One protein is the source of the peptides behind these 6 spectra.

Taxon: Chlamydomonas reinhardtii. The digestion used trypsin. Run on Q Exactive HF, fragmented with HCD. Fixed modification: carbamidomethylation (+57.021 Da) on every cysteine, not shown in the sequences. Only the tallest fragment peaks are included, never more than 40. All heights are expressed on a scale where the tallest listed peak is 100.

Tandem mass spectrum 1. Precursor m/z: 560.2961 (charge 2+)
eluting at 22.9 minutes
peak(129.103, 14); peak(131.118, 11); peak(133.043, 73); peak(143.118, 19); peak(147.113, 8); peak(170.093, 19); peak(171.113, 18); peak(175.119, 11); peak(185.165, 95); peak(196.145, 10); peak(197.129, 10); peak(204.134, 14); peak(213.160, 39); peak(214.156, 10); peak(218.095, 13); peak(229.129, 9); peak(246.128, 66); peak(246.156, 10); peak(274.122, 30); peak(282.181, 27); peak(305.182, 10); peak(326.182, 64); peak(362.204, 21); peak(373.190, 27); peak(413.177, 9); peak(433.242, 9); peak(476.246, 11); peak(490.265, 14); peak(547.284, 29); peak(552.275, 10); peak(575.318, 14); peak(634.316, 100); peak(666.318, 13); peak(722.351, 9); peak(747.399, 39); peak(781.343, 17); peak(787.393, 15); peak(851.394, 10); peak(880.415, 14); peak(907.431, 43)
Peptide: VLCISGGAGTGK (prob. 99%)
Interpreted peaks:
mz,ion
129.103,y1-H2O+
133.043,immonium C(cam)
147.113,y1+
185.165,a2+
204.134,y2+
213.160,b2+
246.128,internal-LC-CO
274.122,internal-LC
305.182,y3+
362.204,y4+
373.190,b3+
433.242,y5+
490.265,y6+
547.284,y7+
634.316,y8+
747.399,y9+
907.431,y10+

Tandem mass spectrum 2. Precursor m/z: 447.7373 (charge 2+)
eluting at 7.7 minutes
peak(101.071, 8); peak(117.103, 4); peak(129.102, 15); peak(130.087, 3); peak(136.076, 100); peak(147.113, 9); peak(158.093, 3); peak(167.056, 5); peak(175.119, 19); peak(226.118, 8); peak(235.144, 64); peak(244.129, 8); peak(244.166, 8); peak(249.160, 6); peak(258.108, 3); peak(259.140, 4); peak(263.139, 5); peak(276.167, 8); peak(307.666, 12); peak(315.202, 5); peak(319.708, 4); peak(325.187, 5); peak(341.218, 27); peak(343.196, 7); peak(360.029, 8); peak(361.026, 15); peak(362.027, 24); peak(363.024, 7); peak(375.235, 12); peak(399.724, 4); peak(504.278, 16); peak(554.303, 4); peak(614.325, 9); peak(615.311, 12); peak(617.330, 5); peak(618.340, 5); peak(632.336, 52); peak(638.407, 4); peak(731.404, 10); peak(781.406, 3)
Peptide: YVQEVTR (prob. 99%)
Interpreted peaks:
mz,ion
101.071,immonium Q
136.076,immonium Y
158.093,y1-NH3+
175.119,y1+
235.144,a2+
244.129,y4-NH3++
258.108,internal-QE
259.140,y2-NH3+
263.139,b2+
276.167,y2+
307.666,y5-H2O++
375.235,y3+
504.278,y4+
614.325,y5-H2O+
615.311,y5-NH3+
632.336,y5+
731.404,y6+

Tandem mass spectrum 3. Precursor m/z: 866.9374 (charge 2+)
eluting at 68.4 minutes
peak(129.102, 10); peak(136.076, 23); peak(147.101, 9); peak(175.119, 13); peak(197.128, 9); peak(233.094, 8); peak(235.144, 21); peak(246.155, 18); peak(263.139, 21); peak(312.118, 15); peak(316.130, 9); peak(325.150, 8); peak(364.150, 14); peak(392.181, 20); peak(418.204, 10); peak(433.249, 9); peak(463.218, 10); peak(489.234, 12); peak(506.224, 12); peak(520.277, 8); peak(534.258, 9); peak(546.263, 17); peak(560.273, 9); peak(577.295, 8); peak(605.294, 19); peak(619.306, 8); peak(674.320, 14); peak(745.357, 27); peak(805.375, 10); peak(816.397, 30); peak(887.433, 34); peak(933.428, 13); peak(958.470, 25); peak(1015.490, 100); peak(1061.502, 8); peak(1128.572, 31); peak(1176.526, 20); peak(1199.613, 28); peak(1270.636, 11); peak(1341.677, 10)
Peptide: VYEAAALGAAAAQGGGEAR (prob. 99%)
Interpreted peaks:
mz,ion
136.076,immonium Y
175.119,y1+
235.144,a2+
246.155,y2+
263.139,b2+
364.150,internal-YEA
392.181,b3+
463.218,b4+
534.258,b5+
546.263,y6+
577.295,a6+
605.294,b6+
674.320,y7+
745.357,y8+
816.397,y9+
887.433,y10+
958.470,y11+
1015.490,y12+
1128.572,y13+
1199.613,y14+
1270.636,y15+
1341.677,y16+

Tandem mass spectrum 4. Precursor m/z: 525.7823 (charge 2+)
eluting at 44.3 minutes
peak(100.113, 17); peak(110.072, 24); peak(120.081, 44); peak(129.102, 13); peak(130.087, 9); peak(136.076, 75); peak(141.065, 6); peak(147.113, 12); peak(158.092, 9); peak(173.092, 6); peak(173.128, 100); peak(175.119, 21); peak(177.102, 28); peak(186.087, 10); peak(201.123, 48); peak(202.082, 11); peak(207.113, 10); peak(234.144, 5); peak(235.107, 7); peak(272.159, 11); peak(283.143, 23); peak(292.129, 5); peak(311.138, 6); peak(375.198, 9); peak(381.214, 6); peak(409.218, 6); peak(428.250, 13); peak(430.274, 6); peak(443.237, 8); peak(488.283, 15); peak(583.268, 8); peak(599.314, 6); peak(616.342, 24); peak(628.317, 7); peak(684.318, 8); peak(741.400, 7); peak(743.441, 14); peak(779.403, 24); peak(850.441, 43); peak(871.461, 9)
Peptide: SLAYQLAER (prob. 99%)
Interpreted peaks:
mz,ion
136.076,immonium Y
158.092,y1-NH3+
173.128,a2+
175.119,y1+
201.123,b2+
207.113,internal-AY-CO
235.107,internal-AY
272.159,b3+
292.129,internal-YQ
375.198,y3+
488.283,y4+
599.314,y5-NH3+
616.342,y5+
779.403,y6+
850.441,y7+

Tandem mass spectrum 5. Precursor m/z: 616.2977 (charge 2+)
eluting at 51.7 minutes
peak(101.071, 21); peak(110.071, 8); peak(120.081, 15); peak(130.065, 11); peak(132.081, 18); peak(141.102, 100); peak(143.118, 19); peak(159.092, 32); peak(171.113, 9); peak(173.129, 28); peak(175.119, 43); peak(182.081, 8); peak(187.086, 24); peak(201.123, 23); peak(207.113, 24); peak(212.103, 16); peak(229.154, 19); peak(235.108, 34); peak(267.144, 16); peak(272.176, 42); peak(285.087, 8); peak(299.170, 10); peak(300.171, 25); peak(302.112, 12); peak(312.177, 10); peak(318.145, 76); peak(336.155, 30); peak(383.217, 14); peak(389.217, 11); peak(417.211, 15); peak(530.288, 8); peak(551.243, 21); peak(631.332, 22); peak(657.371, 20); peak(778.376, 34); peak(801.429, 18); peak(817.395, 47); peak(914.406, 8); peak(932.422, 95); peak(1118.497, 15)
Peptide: LWDGETFAHR (prob. 99%)
Interpreted peaks:
mz,ion
110.071,immonium H
120.081,immonium F
159.092,immonium W
175.119,y1+
272.176,a2+
300.171,b2+
302.112,internal-WD
312.177,y2+
383.217,y3+
530.288,y4+
551.243,y9-NH3++
631.332,y5+
817.395,y7+
914.406,y8-H2O+
932.422,y8+
1118.497,y9+

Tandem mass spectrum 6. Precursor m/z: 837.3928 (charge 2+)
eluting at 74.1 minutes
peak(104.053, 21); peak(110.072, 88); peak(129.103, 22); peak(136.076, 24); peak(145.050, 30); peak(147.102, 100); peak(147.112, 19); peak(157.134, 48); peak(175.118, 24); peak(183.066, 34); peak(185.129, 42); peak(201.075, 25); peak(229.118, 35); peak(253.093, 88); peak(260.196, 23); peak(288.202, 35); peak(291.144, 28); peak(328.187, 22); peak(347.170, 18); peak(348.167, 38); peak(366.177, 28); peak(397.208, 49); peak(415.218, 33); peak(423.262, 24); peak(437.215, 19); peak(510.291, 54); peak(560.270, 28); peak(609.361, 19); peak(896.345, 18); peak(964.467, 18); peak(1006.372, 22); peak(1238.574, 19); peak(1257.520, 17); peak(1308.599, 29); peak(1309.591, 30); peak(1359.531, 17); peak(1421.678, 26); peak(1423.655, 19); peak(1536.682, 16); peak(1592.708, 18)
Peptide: HDLATGDTESVMELR (prob. 99%)
Interpreted peaks:
mz,ion
104.053,immonium M
110.072,immonium H
175.118,y1+
253.093,b2+
288.202,y2+
348.167,b3-H2O+
366.177,b3+
437.215,b4+
964.467,y8+
1257.520,b12+
1308.599,y12+
1421.678,y13+

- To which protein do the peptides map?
  NACHT domain-containing protein (CHLRE_17g723450v5, A0A2K3CQG1).